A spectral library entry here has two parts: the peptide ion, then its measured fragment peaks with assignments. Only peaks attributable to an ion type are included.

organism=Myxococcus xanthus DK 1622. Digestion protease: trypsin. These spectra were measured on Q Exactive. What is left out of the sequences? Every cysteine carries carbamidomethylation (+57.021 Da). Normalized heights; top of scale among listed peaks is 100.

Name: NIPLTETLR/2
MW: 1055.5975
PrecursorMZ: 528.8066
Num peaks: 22
74.061 1 imm T
86.097 46 imm L/I
87.056 2 a(1)
102.056 2 imm E
158.092 1 y(1)-NH3
175.119 10 y(1)
183.149 30 internal IP-CO
200.139 100 a(2)
211.144 13 internal IP
215.139 3 internal LT
228.134 12 b(2)
312.193 3 internal PLT
389.251 5 y(3)
406.237 9 y(7)-H2O++
415.242 20 y(7)++
441.235 2 internal PLTE
518.292 4 y(4)
619.341 33 y(5)
714.418 2 y(6)-H2O
732.425 14 y(6)
812.447 4 y(7)-NH3
829.477 76 y(7)
Match probability: 99%